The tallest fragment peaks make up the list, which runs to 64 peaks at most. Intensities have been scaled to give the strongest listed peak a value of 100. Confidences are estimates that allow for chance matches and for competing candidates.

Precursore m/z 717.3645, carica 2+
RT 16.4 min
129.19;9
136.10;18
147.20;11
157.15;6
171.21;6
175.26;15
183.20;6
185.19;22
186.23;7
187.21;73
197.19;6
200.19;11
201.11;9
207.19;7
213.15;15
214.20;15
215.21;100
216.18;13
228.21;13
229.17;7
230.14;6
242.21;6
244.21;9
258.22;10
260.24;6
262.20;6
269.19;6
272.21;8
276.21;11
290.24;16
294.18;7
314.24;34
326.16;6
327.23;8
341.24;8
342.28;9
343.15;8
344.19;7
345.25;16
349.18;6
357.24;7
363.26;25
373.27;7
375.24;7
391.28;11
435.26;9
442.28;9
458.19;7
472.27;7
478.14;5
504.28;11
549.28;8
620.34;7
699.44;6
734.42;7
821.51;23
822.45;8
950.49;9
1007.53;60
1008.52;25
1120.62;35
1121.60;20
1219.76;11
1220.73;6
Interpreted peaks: 175.26 = y1, 262.20 = y2, 363.26 = y3, 549.28 = y5, 620.34 = y6, 734.42 = y7, 821.51 = y8, 950.49 = y9, 1007.53 = y10, 504.28 = y10^2, 1120.62 = y11, 1219.76 = y12, 215.21 = b2, 314.24 = b3, 157.15 = y1-H2O, 244.21 = y2-H2O, 345.25 = y3-H2O, 197.19 = b2-H2O, 187.21 = a2, 822.45 = y8 iso1, 1008.52 = y10 iso1, 1121.60 = y11 iso1, 1220.73 = y12 iso1
Peptide call: TLVLGESNAADTSR
Probability correct: 99%
Next best: nothing close
Molecular formula: C58H100N18O24; Cleavages seen: 11 of 13; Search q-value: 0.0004; Protein's organism: Apis mellifera; Observed mass: 1432.714 Da; Order taken from the database: T1-L2, A10-D11

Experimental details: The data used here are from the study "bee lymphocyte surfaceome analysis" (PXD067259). Biological source: Apis mellifera. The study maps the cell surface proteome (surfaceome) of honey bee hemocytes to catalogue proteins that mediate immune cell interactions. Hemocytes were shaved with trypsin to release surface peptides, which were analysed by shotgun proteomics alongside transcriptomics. Recorded for this sample: material: hemocytes; extract: cell-surface tryptic shaving peptides. Proteins were digested with trypsin. These are HCD spectra acquired on Orbitrap Exploris 240. MS2 resolution: low (0.5 m/z tolerance).